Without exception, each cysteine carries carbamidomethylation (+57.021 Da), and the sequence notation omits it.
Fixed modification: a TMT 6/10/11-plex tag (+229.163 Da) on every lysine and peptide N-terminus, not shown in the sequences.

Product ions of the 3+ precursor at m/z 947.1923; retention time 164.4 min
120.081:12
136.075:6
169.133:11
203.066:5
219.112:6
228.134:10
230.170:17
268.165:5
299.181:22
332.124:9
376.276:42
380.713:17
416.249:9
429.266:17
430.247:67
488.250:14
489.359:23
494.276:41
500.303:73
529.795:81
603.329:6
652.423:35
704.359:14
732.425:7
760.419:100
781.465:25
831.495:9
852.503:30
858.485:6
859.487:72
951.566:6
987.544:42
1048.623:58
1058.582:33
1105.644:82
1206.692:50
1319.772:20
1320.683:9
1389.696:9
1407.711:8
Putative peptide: AGAAPYVQAFDSLLTGPVAEYLK
Probability correct: 99%
Elemental formula: C127[13C]8H209N27[15N]2O37; Theoretical neutral mass: 2838.5573 Da; Cleavages seen: 18 of 22; Protein: Adenylyl cyclase-associated protein (CAP1, A0ABI8AJ08); Position in protein: 42-64; Neutral mass: 2838.555 Da
Assigned peaks: 120.08 [immonium F] | 136.08 [immonium Y] | 203.07 [internal DS] | 219.11 [internal AF] | 228.13 [internal VQ] | 230.17 [tag ion] | 268.17 [internal PVA] | 376.28 [y_1] | 429.27 [b_3] | 488.25 [internal PYVQ] | 489.36 [y_2] | 500.30 [b_4] | 652.42 [y_3] | 732.43 [a_6] | 760.42 [b_6] | 781.47 [y_4] | 831.50 [a_7] | 852.50 [y_5] | 859.49 [b_7] | 951.57 [y_6] | 987.54 [b_8] | 1048.62 [y_7] | 1058.58 [b_9] | 1105.64 [y_8] | 1206.69 [y_9] | 1319.77 [y_10] | 1320.68 [b_11] | 1389.70 [b_12-H2O] | 1407.71 [b_12]

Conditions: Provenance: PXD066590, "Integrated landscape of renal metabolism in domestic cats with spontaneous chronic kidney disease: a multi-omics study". The sample was sourced from Felis catus. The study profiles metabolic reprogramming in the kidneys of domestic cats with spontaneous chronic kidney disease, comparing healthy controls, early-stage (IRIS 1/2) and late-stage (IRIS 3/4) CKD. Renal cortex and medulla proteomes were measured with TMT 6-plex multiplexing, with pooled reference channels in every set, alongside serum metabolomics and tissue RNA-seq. Conditions of this sample: material: kidney medulla. The protease here was trypsin. Acquired on Orbitrap Fusion Lumos.